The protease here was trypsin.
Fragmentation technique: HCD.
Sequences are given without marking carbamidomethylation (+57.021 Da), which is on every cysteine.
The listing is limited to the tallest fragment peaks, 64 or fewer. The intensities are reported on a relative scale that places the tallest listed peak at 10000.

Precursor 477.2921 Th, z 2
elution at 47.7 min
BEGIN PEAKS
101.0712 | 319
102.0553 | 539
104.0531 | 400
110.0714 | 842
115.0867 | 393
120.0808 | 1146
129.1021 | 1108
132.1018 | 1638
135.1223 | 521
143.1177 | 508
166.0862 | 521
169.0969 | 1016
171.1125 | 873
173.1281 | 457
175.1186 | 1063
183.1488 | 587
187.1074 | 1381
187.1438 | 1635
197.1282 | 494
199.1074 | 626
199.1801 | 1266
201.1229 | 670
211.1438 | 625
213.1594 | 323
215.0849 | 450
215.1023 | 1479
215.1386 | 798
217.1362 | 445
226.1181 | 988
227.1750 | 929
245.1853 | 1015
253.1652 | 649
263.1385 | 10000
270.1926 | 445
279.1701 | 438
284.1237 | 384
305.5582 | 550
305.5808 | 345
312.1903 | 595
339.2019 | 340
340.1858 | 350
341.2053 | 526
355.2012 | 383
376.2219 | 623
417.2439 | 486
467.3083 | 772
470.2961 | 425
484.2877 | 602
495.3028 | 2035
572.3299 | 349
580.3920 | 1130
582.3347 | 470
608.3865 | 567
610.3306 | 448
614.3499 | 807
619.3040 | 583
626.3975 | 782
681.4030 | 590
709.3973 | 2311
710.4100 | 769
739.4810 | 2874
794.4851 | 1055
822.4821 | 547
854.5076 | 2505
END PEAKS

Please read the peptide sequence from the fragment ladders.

The precursor's neutral mass is 952.570 Da, given m/z 477.2921 and charge 2+.

y ladder, read from the C-terminal end, beginning with water plus a proton (19.018):
y1 132.1018: +113.0840 = L/I
y2 245.1853: +113.0835 = L/I
y4 470.2961: +225.1108 = maybe P + Q; order not shown
y5 626.3975: +156.1014 = R
y6 739.4810: +113.0835 = L/I
y7 854.5076: +115.0266 = D
Gap between the last y ion and the whole peptide (MH+): 99.07 = V

b ladder (N-terminus first), start = proton (1.007):
b2 215.1023: +214.0950 = maybe D + V; order not shown
b4 484.2877: +269.1854 = maybe L/I + R; order not shown
b6 709.3973: +225.1096 = maybe P + Q; order not shown
b7 822.4821: +113.0848 = L/I
Delta mass, final b ion to full peptide (MH+ minus water): 113.08 = L/I

Sequence with mass gaps: VDLR[225.1096]LL. L = Leu or Ile.

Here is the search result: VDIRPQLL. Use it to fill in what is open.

225.1096: PQ, 225.111 by calculation
Its calculated mass is 952.571 Da, and the precursor gives 952.570.

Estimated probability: 0.99
Identified fragments: 132.1018 (y1), 245.1853 (y2), 470.2961 (y4), 626.3975 (y5), 739.4810 (y6), 854.5076 (y7), 215.1023 (b2), 484.2877 (b4), 709.3973 (b6), 355.2012 (b6++), 822.4821 (b7), 227.1750 (y2-H2O), 187.1074 (a2), 681.4030 (a6), 794.4851 (a7), 339.2019 (PQL internal), 495.3028 (IRPQ internal), 101.0712 (imm. Q)